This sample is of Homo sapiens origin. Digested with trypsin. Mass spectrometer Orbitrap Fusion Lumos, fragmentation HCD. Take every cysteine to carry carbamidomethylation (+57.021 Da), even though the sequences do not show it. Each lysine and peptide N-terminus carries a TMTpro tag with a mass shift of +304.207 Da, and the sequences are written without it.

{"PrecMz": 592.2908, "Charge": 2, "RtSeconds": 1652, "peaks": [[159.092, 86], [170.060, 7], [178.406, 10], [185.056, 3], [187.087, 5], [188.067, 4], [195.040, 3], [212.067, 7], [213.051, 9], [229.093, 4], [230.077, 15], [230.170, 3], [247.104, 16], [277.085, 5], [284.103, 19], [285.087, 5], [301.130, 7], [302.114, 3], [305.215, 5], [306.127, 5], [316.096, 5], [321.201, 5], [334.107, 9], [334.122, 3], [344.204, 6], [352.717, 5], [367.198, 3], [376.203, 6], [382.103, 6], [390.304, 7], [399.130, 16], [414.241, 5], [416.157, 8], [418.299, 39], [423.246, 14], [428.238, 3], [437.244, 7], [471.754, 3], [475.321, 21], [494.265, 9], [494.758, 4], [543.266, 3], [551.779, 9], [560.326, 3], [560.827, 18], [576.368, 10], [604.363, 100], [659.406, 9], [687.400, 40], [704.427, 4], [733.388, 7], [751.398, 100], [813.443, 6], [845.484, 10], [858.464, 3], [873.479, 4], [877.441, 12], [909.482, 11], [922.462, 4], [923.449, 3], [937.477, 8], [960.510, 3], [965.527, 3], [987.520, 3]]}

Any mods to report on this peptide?
Reportable modification: yes; oxidation on M4.

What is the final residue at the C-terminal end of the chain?
Asparagine, i.e. N.

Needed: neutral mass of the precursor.
1182.567 Da, where the mass equals 2 times (m/z − 1.00728).

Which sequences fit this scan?
LGEM(+15.99)WNN (0.95)

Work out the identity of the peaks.
- immonium W, 159.092
- y2-H2O, 229.093
- y2-NH3, 230.077
- y2, 247.104
- internal EM(+15.99), 277.085
- internal WN, 301.130
- intact tag, 305.215
- internal M(+15.99)W-CO, 306.127
- internal GEM(+15.99)-H2O, 316.096
- internal GEM(+15.99), 334.107
- internal M(+15.99)W, 334.122
- a1, 390.304
- y3-NH3, 416.157
- b1, 418.299
- b2, 475.321
- a3, 576.368
- b3, 604.363
- b4-CH4SO, 687.400
- b4-H2O, 733.388
- b4, 751.398
- b5-CH4SO, 873.479
- a5, 909.482
- b5, 937.477
- b6-CH4SO, 987.520

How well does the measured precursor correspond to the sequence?
The calculated value is m/z 592.2905, and the resulting error is +0.5 ppm.

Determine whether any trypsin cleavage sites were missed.
No, none.

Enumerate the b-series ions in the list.
b1, b2, b3, b4 and b5.

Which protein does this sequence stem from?
High mobility group protein B1 (HMGB1, P09429), residues 129 to 135; the same sequence is also encoded elsewhere (other genes: 2).